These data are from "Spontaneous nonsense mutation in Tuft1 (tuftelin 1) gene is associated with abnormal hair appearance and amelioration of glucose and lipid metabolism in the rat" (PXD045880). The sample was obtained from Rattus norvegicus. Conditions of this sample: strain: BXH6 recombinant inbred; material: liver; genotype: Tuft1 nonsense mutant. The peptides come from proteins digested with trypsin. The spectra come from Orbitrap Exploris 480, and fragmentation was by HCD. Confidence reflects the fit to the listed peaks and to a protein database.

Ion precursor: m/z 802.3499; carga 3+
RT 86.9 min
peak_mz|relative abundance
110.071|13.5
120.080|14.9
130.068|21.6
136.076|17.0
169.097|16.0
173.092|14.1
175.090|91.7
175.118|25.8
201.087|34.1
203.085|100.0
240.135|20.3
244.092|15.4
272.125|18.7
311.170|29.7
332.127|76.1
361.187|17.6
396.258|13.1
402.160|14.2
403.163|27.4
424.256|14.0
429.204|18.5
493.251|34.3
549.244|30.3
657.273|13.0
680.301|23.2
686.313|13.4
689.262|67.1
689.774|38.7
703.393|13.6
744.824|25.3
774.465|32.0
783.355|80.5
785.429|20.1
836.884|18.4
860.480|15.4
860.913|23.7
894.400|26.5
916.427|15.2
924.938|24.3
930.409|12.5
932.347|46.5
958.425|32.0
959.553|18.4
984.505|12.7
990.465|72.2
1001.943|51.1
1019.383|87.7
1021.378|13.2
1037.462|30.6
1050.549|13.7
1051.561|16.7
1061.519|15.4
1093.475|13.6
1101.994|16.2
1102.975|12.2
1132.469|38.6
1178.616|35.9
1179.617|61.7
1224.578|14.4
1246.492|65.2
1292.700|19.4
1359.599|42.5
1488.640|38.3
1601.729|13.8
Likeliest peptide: MAEASGADALELNLSC[+45.9877]PHGMGER - very strong
Modifications: methylthio (MMTS) blocking on C16 | Chemical formula: C96H157N29O35S4 | Precursor mass error: -0.0 ppm | Cleavages seen: 16 of 22 | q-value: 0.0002 | Precursor neutral mass: 2404.028 Da | Residues the ladder does not order: M1-A2, G6-A7, L12-N13, P17-H18, G19-M20, G21-E22
Fragment assignments:
m/z 203.085: b2
m/z 175.090: a2
m/z 1019.383: y9
m/z 783.355: y7
m/z 332.127: b3
m/z 1001.943: y19^2+
m/z 932.347: y8
m/z 1359.599: y12
m/z 1132.469: y10
m/z 1488.640: y13
m/z 201.087: internal AE
m/z 958.425: y18^2+
m/z 1037.462: y20^2+
m/z 549.244: y5
m/z 403.163: b4
m/z 894.400: y16^2+
m/z 175.118: y1
m/z 744.824: y13^2+
m/z 680.301: y12^2+
m/z 272.125: internal AEA
m/z 836.884: y15^2+
m/z 361.187: y3
m/z 1101.994: y21^2+
m/z 244.092: internal GAD
m/z 173.092: internal AE-28
m/z 1601.729: y14
m/z 1093.475: y21-17^2+
m/z 110.071: immonium H